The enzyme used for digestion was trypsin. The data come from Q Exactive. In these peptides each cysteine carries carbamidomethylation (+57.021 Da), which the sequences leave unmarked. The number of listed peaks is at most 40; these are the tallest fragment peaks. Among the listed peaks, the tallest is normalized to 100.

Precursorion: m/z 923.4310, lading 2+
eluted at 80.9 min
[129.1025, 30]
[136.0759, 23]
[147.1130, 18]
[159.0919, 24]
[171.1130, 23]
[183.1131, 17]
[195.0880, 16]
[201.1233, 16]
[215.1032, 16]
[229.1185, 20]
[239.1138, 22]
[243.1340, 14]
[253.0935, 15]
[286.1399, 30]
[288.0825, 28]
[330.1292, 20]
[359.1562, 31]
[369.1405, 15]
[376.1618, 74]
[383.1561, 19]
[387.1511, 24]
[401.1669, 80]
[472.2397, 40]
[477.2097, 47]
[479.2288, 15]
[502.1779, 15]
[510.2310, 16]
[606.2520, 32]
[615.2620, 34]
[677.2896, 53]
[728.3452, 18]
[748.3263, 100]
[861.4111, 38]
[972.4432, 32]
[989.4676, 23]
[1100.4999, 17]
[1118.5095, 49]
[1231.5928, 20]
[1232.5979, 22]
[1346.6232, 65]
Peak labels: y7 (748.3263), b4 (401.1669), y3 (376.1618), y12 (1346.6232), y6 (677.2896), y10 (1118.5095), y4 (477.2097), y8 (861.4111), b6 (615.2620), y9-NH3 (972.4432), y5 (606.2520), b3 (286.1399), GDD internal (288.0825), GDDV internal (387.1511), Imm-Y (136.0759), b2 (171.1130), y9 (989.4676), TH internal (239.1138), y11 13C (1232.5979), DDV internal (330.1292), y11 (1231.5928), DL internal (229.1185), b4-H2O (383.1561), b7 (728.3452), y10-H2O (1100.4999), HG internal (195.0880), DV internal (215.1032), DL-CO internal (201.1233), LE internal (243.1340)
Candidates, best first:
* LGDDVDLEQIAAETHGY, probability 99%
Modifications: none
Elemental formula: C79H120N20O31
Mass error: +2.5 ppm
Backbone bonds with an ion: 13 of 16
Peptide ends: one end was not made by the enzyme
Residues the ladder does not order: L1-G2, H15-Y17